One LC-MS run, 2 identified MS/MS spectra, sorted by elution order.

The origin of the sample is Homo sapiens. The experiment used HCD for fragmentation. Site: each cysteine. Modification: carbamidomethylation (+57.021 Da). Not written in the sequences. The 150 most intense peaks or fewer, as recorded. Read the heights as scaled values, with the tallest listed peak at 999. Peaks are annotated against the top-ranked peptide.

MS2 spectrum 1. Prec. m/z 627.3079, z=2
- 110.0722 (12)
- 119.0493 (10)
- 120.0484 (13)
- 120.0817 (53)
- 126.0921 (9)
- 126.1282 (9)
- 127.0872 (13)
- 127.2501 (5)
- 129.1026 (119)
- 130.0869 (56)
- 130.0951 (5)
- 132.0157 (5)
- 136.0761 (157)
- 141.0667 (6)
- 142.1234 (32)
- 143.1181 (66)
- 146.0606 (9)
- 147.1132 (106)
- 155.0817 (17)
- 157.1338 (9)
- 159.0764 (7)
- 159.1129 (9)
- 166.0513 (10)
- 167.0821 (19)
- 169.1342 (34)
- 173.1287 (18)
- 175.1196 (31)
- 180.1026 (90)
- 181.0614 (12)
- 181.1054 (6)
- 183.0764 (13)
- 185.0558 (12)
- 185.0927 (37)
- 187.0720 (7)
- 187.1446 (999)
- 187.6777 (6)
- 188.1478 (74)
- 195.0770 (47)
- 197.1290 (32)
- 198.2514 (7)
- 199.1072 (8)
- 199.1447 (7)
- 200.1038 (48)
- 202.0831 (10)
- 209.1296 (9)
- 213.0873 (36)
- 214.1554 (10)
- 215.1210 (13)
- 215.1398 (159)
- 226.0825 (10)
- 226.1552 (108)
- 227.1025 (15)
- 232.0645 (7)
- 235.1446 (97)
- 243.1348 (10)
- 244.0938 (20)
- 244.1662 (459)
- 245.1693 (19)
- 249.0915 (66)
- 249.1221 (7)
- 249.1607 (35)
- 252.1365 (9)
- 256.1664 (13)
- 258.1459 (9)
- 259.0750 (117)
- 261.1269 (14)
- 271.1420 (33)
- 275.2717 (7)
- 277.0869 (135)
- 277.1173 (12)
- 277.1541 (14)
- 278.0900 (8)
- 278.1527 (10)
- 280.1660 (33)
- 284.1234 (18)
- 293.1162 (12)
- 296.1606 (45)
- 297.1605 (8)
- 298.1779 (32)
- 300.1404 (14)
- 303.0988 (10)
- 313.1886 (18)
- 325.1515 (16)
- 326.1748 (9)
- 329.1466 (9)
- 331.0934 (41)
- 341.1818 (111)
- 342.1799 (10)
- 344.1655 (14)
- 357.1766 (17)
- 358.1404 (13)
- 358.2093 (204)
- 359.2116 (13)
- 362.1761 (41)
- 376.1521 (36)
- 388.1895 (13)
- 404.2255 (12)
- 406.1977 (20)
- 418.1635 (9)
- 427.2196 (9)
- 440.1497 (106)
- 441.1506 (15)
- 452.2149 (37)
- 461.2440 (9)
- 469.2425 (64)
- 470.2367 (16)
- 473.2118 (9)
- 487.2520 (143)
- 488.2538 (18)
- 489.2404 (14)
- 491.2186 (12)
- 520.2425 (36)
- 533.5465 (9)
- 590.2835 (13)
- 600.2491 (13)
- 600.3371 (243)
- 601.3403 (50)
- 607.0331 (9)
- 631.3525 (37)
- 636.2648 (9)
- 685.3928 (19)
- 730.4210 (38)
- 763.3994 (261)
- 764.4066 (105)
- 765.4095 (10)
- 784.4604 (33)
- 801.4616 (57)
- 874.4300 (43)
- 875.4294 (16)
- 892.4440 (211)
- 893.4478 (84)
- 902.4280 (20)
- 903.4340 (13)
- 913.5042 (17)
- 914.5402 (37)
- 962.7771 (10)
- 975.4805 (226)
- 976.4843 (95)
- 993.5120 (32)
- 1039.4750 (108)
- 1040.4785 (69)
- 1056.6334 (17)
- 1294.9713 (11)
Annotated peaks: 129.1026 (y1-H2O), 130.0869 (y1-NH3), 136.0761 (imm Y), 147.1132 (y1), 187.1446 (a2), 188.1478 (a2 M+1), 197.1290 (b2-H2O), 215.1398 (b2), 226.0825 (internal EN-H2O), 226.1552 (y2-H2O), 243.1348 (internal LE), 244.0938 (internal EN), 244.1662 (y2), 245.1693 (y2 M+1), 249.0915 (internal M[+15.9949]E-CO), 249.1607 (internal YL-CO), 259.0750 (internal M[+15.9949]E-H2O), 261.1269 (internal LM[+15.9949]), 277.0869 (internal M[+15.9949]E), 277.1541 (internal YL), 278.0900 (internal M[+15.9949]E M+1), 293.1162 (internal EY), 298.1779 (b3-CH4SO), 341.1818 (y3-NH3), 344.1655 (b3-H2O), 357.1766 (internal LEN), 358.2093 (y3), 359.2116 (y3 M+1), 362.1761 (b3), 388.1895 (internal EYL-H2O), 406.1977 (internal EYL), 427.2196 (b4-CH4SO), 440.1497 (internal M[+15.9949]EY), 441.1506 (internal M[+15.9949]EY M+1), 469.2425 (y4-H2O), 473.2118 (b4-H2O), 487.2520 (y4), 488.2538 (y4 M+1), 491.2186 (b4), 520.2425 (y8(2+)), 590.2835 (b5-CH4SO), 600.3371 (y5), 601.3403 (y5 M+1), 763.3994 (y6), 764.4066 (y6 M+1), 765.4095 (y6 M+2), 874.4300 (y7-H2O), 875.4294 (y7-H2O M+1), 892.4440 (y7), 893.4478 (y7 M+1), 975.4805 (y8-CH4SO), 976.4843 (y8-CH4SO M+1), 1039.4750 (y8), 1040.4785 (y8 M+1)
Call: TLM[+15.9949]EYLENPK, 99%
Modified residues: oxidation on M3

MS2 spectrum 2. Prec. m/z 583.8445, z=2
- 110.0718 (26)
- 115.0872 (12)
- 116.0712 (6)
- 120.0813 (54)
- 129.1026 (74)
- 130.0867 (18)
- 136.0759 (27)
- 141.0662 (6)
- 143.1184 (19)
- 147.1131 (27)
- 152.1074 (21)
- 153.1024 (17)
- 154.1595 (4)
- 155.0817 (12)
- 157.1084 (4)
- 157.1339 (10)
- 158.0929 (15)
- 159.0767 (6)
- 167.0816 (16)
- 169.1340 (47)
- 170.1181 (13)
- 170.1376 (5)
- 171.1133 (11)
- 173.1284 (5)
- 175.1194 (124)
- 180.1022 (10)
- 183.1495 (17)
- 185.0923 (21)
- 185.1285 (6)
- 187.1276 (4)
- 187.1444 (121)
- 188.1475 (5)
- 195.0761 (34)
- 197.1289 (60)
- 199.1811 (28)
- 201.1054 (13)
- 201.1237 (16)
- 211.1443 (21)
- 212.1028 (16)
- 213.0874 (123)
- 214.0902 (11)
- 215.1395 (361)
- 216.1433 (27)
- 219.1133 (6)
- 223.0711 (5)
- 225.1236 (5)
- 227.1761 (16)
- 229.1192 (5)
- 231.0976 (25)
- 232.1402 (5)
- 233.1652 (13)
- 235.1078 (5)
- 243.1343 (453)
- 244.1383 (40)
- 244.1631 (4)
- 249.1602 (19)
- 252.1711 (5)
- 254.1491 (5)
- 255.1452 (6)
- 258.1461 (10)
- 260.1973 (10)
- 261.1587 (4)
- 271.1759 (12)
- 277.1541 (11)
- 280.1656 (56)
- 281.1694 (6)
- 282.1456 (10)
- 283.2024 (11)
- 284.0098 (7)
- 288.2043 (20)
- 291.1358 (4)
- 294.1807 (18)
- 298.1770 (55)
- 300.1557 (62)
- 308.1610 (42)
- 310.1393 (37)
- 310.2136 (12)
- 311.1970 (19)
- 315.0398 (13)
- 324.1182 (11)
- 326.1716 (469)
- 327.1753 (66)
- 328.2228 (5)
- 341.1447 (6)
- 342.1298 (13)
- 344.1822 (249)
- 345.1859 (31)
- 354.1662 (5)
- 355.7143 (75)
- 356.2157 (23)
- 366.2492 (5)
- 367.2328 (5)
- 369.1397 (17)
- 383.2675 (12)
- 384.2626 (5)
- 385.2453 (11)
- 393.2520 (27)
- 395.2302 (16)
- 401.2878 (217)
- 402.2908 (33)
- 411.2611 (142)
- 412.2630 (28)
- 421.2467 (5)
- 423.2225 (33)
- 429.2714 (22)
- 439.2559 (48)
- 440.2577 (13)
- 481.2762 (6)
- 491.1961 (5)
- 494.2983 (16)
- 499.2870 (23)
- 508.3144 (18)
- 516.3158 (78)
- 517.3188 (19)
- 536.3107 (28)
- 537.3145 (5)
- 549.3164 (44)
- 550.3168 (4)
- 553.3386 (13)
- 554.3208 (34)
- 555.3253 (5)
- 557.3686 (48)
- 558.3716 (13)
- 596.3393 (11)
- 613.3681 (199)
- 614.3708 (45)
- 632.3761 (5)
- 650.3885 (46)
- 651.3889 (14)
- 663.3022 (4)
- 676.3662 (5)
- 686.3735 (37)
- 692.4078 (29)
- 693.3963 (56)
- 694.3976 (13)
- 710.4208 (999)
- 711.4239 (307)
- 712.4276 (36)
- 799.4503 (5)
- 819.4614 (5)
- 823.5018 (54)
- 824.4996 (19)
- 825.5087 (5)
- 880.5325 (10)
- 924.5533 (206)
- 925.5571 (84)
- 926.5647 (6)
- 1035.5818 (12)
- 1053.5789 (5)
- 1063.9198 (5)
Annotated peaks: 157.1084 (y1-H2O), 158.0929 (y1-NH3), 175.1194 (y1), 183.1495 (internal LP-CO), 185.0923 (internal PD-CO), 199.1811 (internal LL-CO), 201.1237 (internal DL-CO), 211.1443 (internal LP), 213.0874 (internal PD), 214.0902 (internal PD M+1), 215.1395 (a2), 216.1433 (a2 M+1), 225.1236 (b2-H2O), 227.1761 (internal LL), 229.1192 (internal DL), 231.0976 (internal ET), 243.1343 (b2), 244.1383 (b2 M+1), 271.1759 (y2-NH3), 288.2043 (y2), 310.1393 (internal PPD), 326.1716 (b3-H2O), 327.1753 (b3-H2O M+1), 344.1822 (b3), 345.1859 (b3 M+1), 355.7143 (y6(2+)), 356.2157 (y6(2+) M+1), 384.2626 (y3-NH3), 401.2878 (y3), 402.2908 (y3 M+1), 423.2225 (internal LPPD), 439.2559 (b4-H2O), 440.2577 (b4-H2O M+1), 499.2870 (y4-NH3), 516.3158 (y4), 517.3188 (y4 M+1), 536.3107 (b5-H2O), 537.3145 (b5-H2O M+1), 554.3208 (b5), 555.3253 (b5 M+1), 596.3393 (y5-NH3), 613.3681 (y5), 614.3708 (y5 M+1), 692.4078 (y6-H2O), 693.3963 (y6-NH3), 694.3976 (y6-NH3 M+1), 710.4208 (y6), 711.4239 (y6 M+1), 712.4276 (y6 M+2), 823.5018 (y7), 824.4996 (y7 M+1), 825.5087 (y7 M+2), 924.5533 (y8), 925.5571 (y8 M+1), 926.5647 (y8 M+2), 1035.5818 (y9-H2O)
Call: LETLPPDLLR, 99%
Modified residues: none